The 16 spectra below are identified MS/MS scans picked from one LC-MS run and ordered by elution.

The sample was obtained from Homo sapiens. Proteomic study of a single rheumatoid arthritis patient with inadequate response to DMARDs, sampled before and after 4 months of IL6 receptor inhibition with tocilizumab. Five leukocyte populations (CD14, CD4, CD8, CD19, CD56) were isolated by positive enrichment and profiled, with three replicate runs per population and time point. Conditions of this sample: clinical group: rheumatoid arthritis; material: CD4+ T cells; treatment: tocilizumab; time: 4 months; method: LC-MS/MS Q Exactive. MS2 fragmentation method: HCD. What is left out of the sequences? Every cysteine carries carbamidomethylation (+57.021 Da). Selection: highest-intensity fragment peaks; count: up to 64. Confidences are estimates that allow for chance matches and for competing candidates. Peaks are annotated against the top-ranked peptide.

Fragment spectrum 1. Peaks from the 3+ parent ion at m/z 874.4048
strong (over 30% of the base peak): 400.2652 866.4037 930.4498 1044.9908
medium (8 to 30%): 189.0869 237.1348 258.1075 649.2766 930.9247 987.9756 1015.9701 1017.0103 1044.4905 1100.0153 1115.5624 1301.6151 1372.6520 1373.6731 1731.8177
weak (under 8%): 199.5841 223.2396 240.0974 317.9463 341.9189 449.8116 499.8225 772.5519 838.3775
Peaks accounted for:
y5 649.2766
y8 +PAL 930.4498
y10 +GK 1115.5624
y12 +GE 1301.6151
y13 +A 1372.6520
y18 1731.8177
y18++ 866.4037
y19++ +E 930.9247
y21++ +GL 1015.9701
y22++ +G 1044.4905
b2 +TS 189.0869
y23-NH3++ 1100.0153
b3-H2O 258.1075
y22++ 13C 1044.9908
First choice: TSSEQGGLEGSGSAAGEGKPALSEEER at M+1 - fairly high

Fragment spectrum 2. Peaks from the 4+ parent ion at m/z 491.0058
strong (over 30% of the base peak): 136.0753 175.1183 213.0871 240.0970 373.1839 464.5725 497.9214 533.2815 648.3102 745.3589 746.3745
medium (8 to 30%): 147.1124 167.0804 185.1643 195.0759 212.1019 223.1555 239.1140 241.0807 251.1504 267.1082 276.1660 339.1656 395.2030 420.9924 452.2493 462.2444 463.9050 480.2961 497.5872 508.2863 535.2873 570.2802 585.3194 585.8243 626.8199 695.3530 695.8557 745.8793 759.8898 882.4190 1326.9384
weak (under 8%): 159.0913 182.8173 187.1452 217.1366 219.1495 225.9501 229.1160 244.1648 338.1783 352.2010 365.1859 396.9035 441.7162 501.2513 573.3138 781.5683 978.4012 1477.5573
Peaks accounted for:
y1 +R 175.1183
y2 +T 276.1660
y3 +W 462.2444
y4 +A 533.2815
y5 +D 648.3102
y6 +P 745.3589
y6++ 373.1839
y7 +H 882.4190
y7++ 441.7162
y9++ +KE 570.2802
y10++ +L 626.8199
y11++ +H 695.3530
y11+++ 463.9050
y12++ +T 745.8793
y12+++ 497.5872
b2-H2O 240.0970
b2-NH3 241.0807
b3-H2O 339.1656
b4-H2O 452.2493
PD internal 213.0871
HL-CO internal 223.1555
EV internal 229.1160
TH internal 239.1140
HL internal 251.1504
EH internal 267.1082
KEH internal 395.2030
HLKE internal 508.2863
immonium W 159.0913
y12+++ 13C 497.9214
y11++ 13C 695.8557
y12++ 13C 746.3745
First choice: QEVLTHLKEHPDAWTR at M+1 - fairly high

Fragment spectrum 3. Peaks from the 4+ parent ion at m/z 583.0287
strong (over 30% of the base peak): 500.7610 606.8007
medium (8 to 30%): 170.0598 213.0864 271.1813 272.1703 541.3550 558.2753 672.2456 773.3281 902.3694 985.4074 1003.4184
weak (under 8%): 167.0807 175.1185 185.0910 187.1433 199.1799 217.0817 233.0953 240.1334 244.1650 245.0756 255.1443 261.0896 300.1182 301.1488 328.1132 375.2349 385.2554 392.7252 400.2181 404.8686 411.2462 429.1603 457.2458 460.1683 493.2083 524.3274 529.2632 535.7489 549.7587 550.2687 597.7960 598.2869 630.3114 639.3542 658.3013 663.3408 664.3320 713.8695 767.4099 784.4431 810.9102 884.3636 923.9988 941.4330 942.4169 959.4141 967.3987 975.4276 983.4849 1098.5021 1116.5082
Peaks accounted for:
y1 +R 175.1185
y2 +P 272.1703
y4 +IR 541.3550
y4++ 271.1813
y6 +QD 784.4431
y6++ 392.7252
y7++ +E 457.2458
y8++ +S 500.7610
y9++ +D 558.2753
y10++ +P 606.8007
y10+++ 404.8686
y11++ +I 663.3408
y12++ +T 713.8695
b3 +KGD 301.1488
b4 +V 400.2181
b5 +E 529.2632
b6 +E 658.3013
b7 +D 773.3281
b8 +E 902.3694
b9 +T 1003.4184
b10 +I 1116.5082
y2-NH3 255.1443
y3-NH3 411.2462
y4-NH3 524.3274
y5-NH3 639.3542
y6-NH3 767.4099
y8-NH3 983.4849
y10-H2O++ 597.7960
b8-H2O 884.3636
b9-H2O 985.4074
b9-H2O++ 493.2083
b10-H2O 1098.5021
a6 630.3114
a9 975.4276
PD-CO internal 185.0910
PD internal 213.0864
SE internal 217.0817
ED internal 245.0756
PDS internal 300.1182
PDSE internal 429.1603
DSEQ internal 460.1683
PDSEQD internal 672.2456
First choice: KGDVEEDETIPDSEQDIRPR at M+1 - fairly high

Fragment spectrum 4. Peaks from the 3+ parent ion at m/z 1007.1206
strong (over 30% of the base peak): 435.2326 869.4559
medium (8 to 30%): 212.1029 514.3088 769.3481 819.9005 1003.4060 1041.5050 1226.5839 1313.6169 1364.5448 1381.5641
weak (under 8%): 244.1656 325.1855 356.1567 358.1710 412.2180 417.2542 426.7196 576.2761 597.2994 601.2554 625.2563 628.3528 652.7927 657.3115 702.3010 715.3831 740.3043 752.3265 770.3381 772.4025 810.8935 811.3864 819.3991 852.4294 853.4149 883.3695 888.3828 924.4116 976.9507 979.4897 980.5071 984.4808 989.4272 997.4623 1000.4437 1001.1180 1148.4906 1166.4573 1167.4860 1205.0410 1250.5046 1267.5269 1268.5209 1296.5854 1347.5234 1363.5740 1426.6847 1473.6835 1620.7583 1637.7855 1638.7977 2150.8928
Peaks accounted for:
y3 +NKR 417.2542
y4 +P 514.3088
y5 +N 628.3528
y6 +S 715.3831
y7 +G 772.4025
y8 +P 869.4559
y8++ 435.2326
y9 +D 984.4808
y10 +G 1041.5050
y12 +GQ 1226.5839
y13 +S 1313.6169
y13++ 657.3115
y14 +L 1426.6847
y16 +PN 1637.7855
y16++ 819.3991
b3 +KND 358.1710
b5 +QD 601.2554
b6 +T 702.3010
b7 +W 888.3828
b8 +D 1003.4060
b9 +Y 1166.4573
b10 +T 1267.5269
b11 +N 1381.5641
b17++ 989.4272
y8-NH3 852.4294
y8-NH3++ 426.7196
y11-H2O++ 576.2761
y13-NH3 1296.5854
y16-NH3 1620.7583
y16-NH3++ 810.8935
b10-NH3 1250.5046
b10-H2O++ 625.2563
b11-NH3 1364.5448
prec-NH3+++ 1001.1180
NP internal 212.1029
PNL internal 325.1855
PGSN internal 356.1567
PNLS internal 412.2180
PNLSGQ internal 597.2994
y16++ 13C 819.9005
b10 13C 1268.5209
y16 13C 1638.7977
First choice: KNDQDTWDYTNPNLSGQGDPGSNPNKR at M+1 - fairly high

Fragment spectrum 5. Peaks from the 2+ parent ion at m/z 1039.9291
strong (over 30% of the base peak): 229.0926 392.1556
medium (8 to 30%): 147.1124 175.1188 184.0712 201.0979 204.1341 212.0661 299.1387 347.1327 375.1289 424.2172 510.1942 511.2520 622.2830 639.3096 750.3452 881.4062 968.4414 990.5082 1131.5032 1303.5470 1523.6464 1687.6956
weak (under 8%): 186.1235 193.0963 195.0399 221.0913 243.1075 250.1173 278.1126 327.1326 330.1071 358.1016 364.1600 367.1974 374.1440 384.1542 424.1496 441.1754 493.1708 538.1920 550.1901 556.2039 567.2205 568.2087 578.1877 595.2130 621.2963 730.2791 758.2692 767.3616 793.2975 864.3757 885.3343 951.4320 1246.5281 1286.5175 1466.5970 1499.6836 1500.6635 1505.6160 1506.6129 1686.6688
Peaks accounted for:
y1 +K 147.1124
y2 +G 204.1341
y3 +Y 367.1974
y4 +G 424.2172
y5 +S 511.2520
y6 +Q 639.3096
y7 +Q 767.3616
y8 +N 881.4062
y9 +S 968.4414
y10 +Y 1131.5032
y11 +D 1246.5281
y12 +G 1303.5470
y13 +Y 1466.5970
y14 +G 1523.6464
b2 +NN 229.0926
b3 +Y 392.1556
y2-H2O 186.1235
y6-H2O 621.2963
y6-NH3 622.2830
y7-NH3 750.3452
y8-NH3 864.3757
y12-NH3 1286.5175
y14-H2O 1505.6160
y14-NH3 1506.6129
b2-NH3 212.0661
b3-H2O 374.1440
b3-NH3 375.1289
b4-NH3 538.1920
b5-NH3 595.2130
b6-NH3 758.2692
a2 201.0979
a3 364.1600
YG-CO internal 193.0963
YG internal 221.0913
NQ internal 243.1075
NY-CO internal 250.1173
NY internal 278.1126
YY-CO internal 299.1387
YY internal 327.1326
YYG internal 384.1542
NYY internal 441.1754
First choice: NNYYGYGDYSNQQSGYGK at M+1 - fairly high

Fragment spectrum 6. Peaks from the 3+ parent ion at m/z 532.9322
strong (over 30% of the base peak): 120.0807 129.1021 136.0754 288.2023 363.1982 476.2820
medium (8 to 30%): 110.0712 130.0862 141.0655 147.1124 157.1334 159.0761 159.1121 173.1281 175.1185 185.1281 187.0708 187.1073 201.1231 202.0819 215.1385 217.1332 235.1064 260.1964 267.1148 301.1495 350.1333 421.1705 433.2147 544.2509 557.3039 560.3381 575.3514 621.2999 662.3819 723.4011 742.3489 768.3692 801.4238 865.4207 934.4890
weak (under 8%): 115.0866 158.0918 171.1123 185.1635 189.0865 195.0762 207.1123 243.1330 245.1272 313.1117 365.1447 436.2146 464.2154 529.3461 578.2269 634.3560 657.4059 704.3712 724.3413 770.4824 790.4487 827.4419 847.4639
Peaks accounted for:
y1 +R 175.1185
y3 +ST 363.1982
y4 +I 476.2820
y5 +V 575.3514
y6 +S 662.3819
y9 +GGA 847.4639
y10 +S 934.4890
b2 +AD 187.0708
b3 +Y 350.1333
b4 +A 421.1705
y1-NH3 158.0918
a2 159.0761
SGG internal 202.0819
immonium Y 136.0754
First choice: ADYALESGGASVISTR - high

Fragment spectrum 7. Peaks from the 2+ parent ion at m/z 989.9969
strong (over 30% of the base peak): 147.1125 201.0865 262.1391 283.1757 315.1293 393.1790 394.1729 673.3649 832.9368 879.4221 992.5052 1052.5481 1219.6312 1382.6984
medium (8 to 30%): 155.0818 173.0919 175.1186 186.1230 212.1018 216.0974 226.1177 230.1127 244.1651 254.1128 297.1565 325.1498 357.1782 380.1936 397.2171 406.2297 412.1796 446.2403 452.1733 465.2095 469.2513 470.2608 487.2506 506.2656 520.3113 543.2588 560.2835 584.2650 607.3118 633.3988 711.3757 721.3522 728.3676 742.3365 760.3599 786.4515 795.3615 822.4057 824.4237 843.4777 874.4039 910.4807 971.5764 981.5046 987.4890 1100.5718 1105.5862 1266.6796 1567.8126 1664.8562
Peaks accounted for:
y1 +K 147.1125
y2 +D 262.1391
y3 +M 393.1790
y4 +I 506.2656
y5 +T 607.3118
y6 +N 721.3522
y7 +T 822.4057
y8 +G 879.4221
y9 +L 992.5052
y10 +I 1105.5862
y11 +N 1219.6312
y12 +Y 1382.6984
y14 +GK 1567.8126
y15 +P 1664.8562
y15++ 832.9368
b2 +AE 201.0865
b3 +N 315.1293
b4 +P 412.1796
b7 +GKY 760.3599
b8 +N 874.4039
b9 +I 987.4890
b10 +L 1100.5718
y15-NH3++ 824.4237
b4-H2O 394.1729
b5-NH3 452.1733
b14-H2O++ 728.3676
a2 173.0919
PG internal 155.0818
GK internal 186.1230
NP internal 212.1018
TN internal 216.0974
PGK internal 283.1757
NPGK internal 397.2171
PGKY internal 446.2403
PGKYN internal 560.2835
PGKYNI internal 673.3649
First choice: AENPGKYNILGTNTIMDK - high

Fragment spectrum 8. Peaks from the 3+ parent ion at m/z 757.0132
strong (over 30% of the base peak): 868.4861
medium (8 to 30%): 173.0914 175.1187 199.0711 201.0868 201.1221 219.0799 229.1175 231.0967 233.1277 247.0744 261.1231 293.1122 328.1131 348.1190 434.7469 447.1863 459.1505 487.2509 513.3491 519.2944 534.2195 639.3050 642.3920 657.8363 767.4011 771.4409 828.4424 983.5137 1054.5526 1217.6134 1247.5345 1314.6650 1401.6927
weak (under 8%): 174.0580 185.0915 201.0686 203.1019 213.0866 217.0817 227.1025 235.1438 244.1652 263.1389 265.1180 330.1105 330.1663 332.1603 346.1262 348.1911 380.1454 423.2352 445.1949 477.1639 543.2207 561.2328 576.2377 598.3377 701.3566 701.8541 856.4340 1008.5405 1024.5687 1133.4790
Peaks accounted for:
y2 +PK 244.1652
y4 +IR 513.3491
y5 +E 642.3920
y6 +E 771.4409
y7 +P 868.4861
y7++ 434.7469
y8 +D 983.5137
y9 +A 1054.5526
y10 +Y 1217.6134
y11 +P 1314.6650
y11++ 657.8363
y12 +S 1401.6927
y12++ 701.3566
b2 +MD 247.0744
b3 +T 348.1190
b4 +E 477.1639
b5 +V 576.2377
b3-H2O 330.1105
b4-H2O 459.1505
a2 219.0799
SP internal 185.0915
DT-H2O internal 199.0711
EV-CO internal 201.1221
TE-CO internal 203.1019
DP internal 213.0866
DT internal 217.0817
PE internal 227.1025
EV internal 229.1175
TE internal 231.0967
PY-CO internal 233.1277
VY-CO internal 235.1438
PY internal 261.1231
VY internal 263.1389
YE-CO internal 265.1180
YE internal 293.1122
DTE-H2O internal 328.1131
TEV internal 330.1663
PYA internal 332.1603
DTE internal 346.1262
YES internal 380.1454
DTEV internal 445.1949
PYAD internal 447.1863
y12++ 13C 701.8541
First choice: MDTEVYESPYADPEEIRPK - high

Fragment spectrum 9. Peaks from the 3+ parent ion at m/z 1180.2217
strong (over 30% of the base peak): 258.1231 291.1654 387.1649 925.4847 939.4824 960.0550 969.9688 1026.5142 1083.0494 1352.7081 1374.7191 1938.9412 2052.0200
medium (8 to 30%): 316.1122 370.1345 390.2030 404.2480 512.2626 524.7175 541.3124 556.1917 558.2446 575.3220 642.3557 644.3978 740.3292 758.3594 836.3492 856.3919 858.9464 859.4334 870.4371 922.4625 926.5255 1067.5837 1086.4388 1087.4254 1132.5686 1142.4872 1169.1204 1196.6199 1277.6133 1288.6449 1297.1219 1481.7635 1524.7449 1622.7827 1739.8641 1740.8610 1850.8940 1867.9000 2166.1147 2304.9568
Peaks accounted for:
y3 +SGK 291.1654
y4 +L 404.2480
y5 +H 541.3124
y6 +T 642.3557
y9 +PAE 939.4824
y10 +K 1067.5837
y11 +E 1196.6199
y13 +GV 1352.7081
y14 +E 1481.7635
y16 +EE 1739.8641
y16++ 870.4371
y17 +Q 1867.9000
y18 +A 1938.9412
y18++ 969.9688
y19 +L 2052.0200
y19++ 1026.5142
y20++ +I 1083.0494
b2 +WA 258.1231
b3 +E 387.1649
y9-NH3 922.4625
y17-NH3 1850.8940
y24-NH3++ 1288.6449
EAD internal 316.1122
y16 13C 1740.8610
First choice: WAEADENEEEAVILAQEEEGVEKPAETHLSGK at M+1 - fairly high

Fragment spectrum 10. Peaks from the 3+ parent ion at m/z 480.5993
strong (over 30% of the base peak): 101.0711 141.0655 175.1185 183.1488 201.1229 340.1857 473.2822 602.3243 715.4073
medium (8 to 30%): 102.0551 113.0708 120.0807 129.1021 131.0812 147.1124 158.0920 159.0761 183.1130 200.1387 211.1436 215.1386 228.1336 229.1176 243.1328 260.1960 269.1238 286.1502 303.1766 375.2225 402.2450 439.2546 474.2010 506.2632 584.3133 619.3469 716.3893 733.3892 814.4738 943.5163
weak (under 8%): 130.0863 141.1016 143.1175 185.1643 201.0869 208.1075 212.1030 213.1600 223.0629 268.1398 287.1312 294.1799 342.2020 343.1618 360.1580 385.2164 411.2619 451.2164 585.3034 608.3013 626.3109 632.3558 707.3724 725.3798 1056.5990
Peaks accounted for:
y1 +R 175.1185
y2 +Q 303.1766
y3 +V 402.2450
y4 +A 473.2822
y5 +E 602.3243
y6 +L 715.4073
y7 +V 814.4738
y8 +E 943.5163
y9 +L 1056.5990
b2 +GT 159.0761
b3 +Q 287.1312
b6 +PLE 626.3109
b7 +V 725.3798
y1-NH3 158.0920
y2-NH3 286.1502
y3-NH3 385.2164
y5-H2O 584.3133
y11-H2O++ 632.3558
b2-H2O 141.0655
b3-H2O 269.1238
b6-H2O 608.3013
b7-H2O 707.3724
a2 131.0812
PL-CO internal 183.1488
VL-CO internal 185.1643
VQ-CO internal 200.1387
EA internal 201.0869
EV-CO internal 201.1229
PL internal 211.1436
VL internal 213.1600
LE-CO internal 215.1386
VQ internal 228.1336
EV internal 229.1176
LE internal 243.1328
PLE internal 340.1857
LEV internal 342.2020
PLEV internal 439.2546
immonium Q 101.0711
immonium E 102.0551
First choice: GTQPLEVLEAVQR - high

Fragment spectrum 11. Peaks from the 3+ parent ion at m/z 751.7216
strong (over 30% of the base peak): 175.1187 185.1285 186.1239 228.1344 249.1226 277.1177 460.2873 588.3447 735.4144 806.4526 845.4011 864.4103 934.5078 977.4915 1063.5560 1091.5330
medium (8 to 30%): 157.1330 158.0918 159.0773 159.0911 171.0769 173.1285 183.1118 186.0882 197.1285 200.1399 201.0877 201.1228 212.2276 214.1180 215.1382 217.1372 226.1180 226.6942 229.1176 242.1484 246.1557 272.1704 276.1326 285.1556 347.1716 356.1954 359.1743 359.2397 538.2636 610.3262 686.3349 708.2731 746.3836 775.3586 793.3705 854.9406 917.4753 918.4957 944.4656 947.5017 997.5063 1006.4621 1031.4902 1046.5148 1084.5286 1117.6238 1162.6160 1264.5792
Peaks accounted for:
y1 +R 175.1187
y2 +A 246.1557
y3 +I 359.2397
y4 +T 460.2873
y5 +Q 588.3447
y6 +F 735.4144
y7 +A 806.4526
y8 +Q 934.5078
y9 +E 1063.5560
y10 +V 1162.6160
b2 +FE 277.1177
b7 793.3705
b8 +A 864.4103
b9 +I 977.4915
b10 +N 1091.5330
y1-NH3 158.0918
y8-NH3 917.4753
b7-H2O 775.3586
a2 249.1226
AI-CO internal 157.1330
SA internal 159.0773
AI internal 185.1285
NV-CO internal 186.1239
TI-H2O internal 197.1285
AK internal 200.1399
EA internal 201.0877
VE-CO internal 201.1228
NV internal 214.1180
TI internal 215.1382
IN internal 228.1344
VE internal 229.1176
FQ internal 276.1326
QAF internal 347.1716
First choice: FETSAKEAINVEQAFQTIAR - high

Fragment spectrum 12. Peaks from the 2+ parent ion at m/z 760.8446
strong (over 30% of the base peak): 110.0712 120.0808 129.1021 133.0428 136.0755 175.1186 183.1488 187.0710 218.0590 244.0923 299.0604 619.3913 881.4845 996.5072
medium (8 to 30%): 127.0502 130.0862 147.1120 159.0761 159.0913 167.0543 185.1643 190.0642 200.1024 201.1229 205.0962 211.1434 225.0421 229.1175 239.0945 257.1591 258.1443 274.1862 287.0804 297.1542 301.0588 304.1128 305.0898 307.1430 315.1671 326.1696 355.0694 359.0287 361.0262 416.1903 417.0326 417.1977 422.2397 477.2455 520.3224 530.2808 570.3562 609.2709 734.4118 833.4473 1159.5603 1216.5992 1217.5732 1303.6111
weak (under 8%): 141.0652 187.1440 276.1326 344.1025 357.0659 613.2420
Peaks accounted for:
y1 +R 175.1186
y2 +V 274.1862
y4 +FV 520.3224
y5 +V 619.3913
y6 +D 734.4118
y7 +F 881.4845
y8 +D 996.5072
y9 +Y 1159.5603
y10 +G 1216.5992
y11 +S 1303.6111
b2 +CG 218.0590
b3 +S 305.0898
y2-NH3 257.1591
b3-H2O 287.0804
b4-H2O 344.1025
a1 133.0428
a2 190.0642
immonium F 120.0808
immonium Y 136.0755
First choice: CGSGYDFDVFVVR - high

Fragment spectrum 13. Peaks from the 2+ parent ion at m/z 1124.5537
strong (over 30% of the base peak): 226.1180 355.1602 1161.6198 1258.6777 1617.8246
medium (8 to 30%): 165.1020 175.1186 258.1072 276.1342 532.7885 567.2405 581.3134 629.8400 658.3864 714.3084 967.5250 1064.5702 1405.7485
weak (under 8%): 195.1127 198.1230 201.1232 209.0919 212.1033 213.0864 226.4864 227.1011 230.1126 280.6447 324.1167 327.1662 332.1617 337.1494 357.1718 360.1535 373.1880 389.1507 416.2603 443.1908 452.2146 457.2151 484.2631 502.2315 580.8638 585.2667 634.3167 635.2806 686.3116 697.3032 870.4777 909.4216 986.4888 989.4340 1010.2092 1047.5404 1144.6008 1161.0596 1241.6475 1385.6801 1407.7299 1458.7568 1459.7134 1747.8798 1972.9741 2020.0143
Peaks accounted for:
y1 +R 175.1186
y3 +QL 416.2603
y5 +LE 658.3864
y7 +PD 870.4777
y8 +P 967.5250
y9 +P 1064.5702
y9++ 532.7885
y10 +P 1161.6198
y10++ 581.3134
y11 +P 1258.6777
y11++ 629.8400
y12 +F 1405.7485
y14 +PD 1617.8246
y17++ +PQE 986.4888
b2 +FQ 276.1342
b3 +P 373.1880
b8 989.4340
y9-NH3 1047.5404
y10-NH3 1144.6008
y11-NH3 1241.6475
PP internal 195.1127
QP-CO internal 198.1230
EP-H2O internal 209.0919
PD internal 213.0864
QP internal 226.1180
EP internal 227.1011
QE-CO internal 230.1126
QE internal 258.1072
PQE-H2O internal 337.1494
PQE internal 355.1602
PDF internal 360.1535
PQEP internal 452.2146
PQEPD internal 567.2405
PQEPDF internal 714.3084
First choice: FQPQEPDFPPPPPDLEQLR at M+1 - fairly high

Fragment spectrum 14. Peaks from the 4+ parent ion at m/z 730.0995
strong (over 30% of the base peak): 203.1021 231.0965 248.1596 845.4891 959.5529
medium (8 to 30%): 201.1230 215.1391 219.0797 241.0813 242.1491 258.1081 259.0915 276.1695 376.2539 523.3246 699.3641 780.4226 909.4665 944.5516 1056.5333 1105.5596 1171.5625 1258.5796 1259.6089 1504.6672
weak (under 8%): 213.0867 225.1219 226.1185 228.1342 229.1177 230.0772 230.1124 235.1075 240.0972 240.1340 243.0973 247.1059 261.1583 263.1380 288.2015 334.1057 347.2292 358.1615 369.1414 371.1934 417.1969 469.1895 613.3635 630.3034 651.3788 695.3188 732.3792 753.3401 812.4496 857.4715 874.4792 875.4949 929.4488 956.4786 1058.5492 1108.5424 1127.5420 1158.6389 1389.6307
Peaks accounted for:
y2 +TK 248.1596
y3 +K 376.2539
y4 +F 523.3246
y5 +Q 651.3788
y6 +E 780.4226
y7 +E 909.4665
y8 +F 1056.5333
y9 +D 1171.5625
y10 +S 1258.5796
y11 +M 1389.6307
y11++ 695.3188
y12 +D 1504.6672
b2 +TE 231.0965
b8 929.4488
b2-H2O 213.0867
a2 203.1021
LD-CO internal 201.1230
MS internal 219.0797
LN internal 228.1342
LD internal 229.1177
ND internal 230.0772
QE-CO internal 230.1124
QE-H2O internal 240.0972
EE-H2O internal 241.0813
LQ internal 242.1491
QE internal 258.1081
EE internal 259.0915
FK internal 276.1695
DMS internal 334.1057
ELD internal 358.1615
LQE internal 371.1934
First choice: TELNDEKVLQELDMSDFEEQFKTK at M+1 - fairly high

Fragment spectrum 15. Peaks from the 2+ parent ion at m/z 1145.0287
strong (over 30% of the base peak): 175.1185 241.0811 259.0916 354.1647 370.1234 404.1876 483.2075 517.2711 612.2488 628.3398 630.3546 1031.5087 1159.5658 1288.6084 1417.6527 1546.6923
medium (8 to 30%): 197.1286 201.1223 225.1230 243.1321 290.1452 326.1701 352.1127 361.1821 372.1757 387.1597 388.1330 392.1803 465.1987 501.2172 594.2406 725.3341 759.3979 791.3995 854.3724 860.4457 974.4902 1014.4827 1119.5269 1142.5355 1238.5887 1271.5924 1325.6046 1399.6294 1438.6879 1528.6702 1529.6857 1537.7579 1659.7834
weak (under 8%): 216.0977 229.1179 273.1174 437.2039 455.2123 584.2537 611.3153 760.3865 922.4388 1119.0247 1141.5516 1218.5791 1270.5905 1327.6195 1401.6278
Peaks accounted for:
y1 +R 175.1185
y2 +D 290.1452
y3 +N 404.1876
y4 +I 517.2711
y5 +L 630.3546
y6 +E 759.3979
y7 +T 860.4457
y8 +N 974.4902
y9 +G 1031.5087
y10 +Q 1159.5658
y11 +E 1288.6084
y12 +E 1417.6527
y13 +E 1546.6923
y14 +L 1659.7834
b2 +Q[+0.9840]L 243.1321
b3 +E 372.1757
b4 +E 501.2172
y2-NH3 273.1174
y3-NH3 387.1597
y9-NH3 1014.4827
y10-H2O 1141.5516
y10-NH3 1142.5355
y11-H2O 1270.5905
y11-NH3 1271.5924
y12-H2O 1399.6294
y13-H2O 1528.6702
b2-H2O 225.1230
b3-H2O 354.1647
b4-H2O 483.2075
b5-H2O 612.2488
b6-H2O 725.3341
b7-H2O 854.3724
NT internal 216.0977
EE-H2O internal 241.0811
EE internal 259.0916
EEE-H2O internal 370.1234
EEE internal 388.1330
y13-H2O 13C 1529.6857
First choice: Q[+0.9840]LEEELEEEQGNTELINDR - fairly high

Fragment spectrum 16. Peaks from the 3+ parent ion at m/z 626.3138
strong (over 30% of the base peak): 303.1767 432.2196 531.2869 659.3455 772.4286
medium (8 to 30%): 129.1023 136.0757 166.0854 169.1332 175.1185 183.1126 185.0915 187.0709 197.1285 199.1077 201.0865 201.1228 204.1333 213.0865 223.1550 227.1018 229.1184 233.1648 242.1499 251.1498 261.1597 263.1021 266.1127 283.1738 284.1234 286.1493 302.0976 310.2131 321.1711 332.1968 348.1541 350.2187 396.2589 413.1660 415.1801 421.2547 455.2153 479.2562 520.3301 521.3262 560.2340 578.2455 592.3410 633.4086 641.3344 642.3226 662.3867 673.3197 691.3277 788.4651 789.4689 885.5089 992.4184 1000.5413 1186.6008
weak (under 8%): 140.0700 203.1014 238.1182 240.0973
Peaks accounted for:
y1 +R 175.1185
y2 +Q 303.1767
y3 +E 432.2196
y4 +V 531.2869
y5 +Q 659.3455
y6 +L 772.4286
y7 +L 885.5089
y8 +D 1000.5413
y10 +GE 1186.6008
b5 578.2455
b6 +L 691.3277
b9 +GED 992.4184
y2-NH3 286.1493
y5-H2O 641.3344
y5-NH3 642.3226
y5-H2O++ 321.1711
b2-H2O 213.0865
b3-H2O 284.1234
b4-H2O 413.1660
b5-H2O 560.2340
b6-H2O 673.3197
a2 203.1014
GE internal 187.0709
AE internal 201.0865
DL-CO internal 201.1228
DL internal 229.1184
FL-CO internal 233.1648
LQ internal 242.1499
FL internal 261.1597
GED internal 302.0976
AEF internal 348.1541
LGED internal 415.1801
First choice: ETAEFLGEDLLQVEQR - high